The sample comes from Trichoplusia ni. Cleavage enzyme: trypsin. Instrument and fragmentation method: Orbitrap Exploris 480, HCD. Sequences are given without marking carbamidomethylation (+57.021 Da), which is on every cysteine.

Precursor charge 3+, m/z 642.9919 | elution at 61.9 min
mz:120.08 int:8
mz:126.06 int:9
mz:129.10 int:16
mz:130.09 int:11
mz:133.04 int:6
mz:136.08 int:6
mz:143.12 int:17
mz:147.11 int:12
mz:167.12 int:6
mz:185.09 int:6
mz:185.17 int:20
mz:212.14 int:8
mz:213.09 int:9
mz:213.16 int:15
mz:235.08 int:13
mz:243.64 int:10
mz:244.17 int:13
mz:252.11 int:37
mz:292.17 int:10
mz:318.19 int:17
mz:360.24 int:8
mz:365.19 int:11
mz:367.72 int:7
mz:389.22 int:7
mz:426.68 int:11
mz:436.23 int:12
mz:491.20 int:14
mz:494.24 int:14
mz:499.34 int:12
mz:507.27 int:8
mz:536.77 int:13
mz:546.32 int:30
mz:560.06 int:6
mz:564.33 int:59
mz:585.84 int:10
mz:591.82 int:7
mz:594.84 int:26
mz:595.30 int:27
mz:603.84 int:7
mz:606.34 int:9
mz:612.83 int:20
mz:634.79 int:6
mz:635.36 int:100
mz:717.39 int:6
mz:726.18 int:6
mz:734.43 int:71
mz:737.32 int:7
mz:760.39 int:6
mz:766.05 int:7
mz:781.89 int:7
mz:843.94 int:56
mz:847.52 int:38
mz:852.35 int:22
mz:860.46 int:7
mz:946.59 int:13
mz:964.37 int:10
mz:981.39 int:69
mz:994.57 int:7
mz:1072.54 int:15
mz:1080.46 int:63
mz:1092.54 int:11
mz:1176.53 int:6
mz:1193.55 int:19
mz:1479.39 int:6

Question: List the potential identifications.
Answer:
1. NHIEENDEVLVAGFGRK (confidence 99%)

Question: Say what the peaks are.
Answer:
imm(F)	120.08
y1-18	129.10
y1-17	130.09
y1	147.11
internal VL-28	185.17
internal VL	213.16
b2-17	235.08
b2	252.11
y6(2+)	318.19
y3	360.24
b3	365.19
y7(2+)	367.72
b7(2+)	426.68
b8(2+)	491.20
b4	494.24
y5	564.33
y6	635.36
y7	734.43
b6	737.32
y14(2+)	781.89
y8	847.52
b7	852.35
y9	946.59
b8-17	964.37
b8	981.39
b9	1080.46
b10	1193.55

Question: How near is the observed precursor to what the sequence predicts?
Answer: Using the theoretical m/z of 642.9938, one obtains an error of -2.9 ppm.

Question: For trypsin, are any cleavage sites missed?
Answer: 1, located after R16.

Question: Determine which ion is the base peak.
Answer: The peak at m/z 635.36 is the ion y6, which here means the last 6 residues (AGFGRK), charge 1+.

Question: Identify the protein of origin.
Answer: Small ribosomal subunit protein uS12 (LOC113494599, A0A7E5VKI7), residues 92 to 108.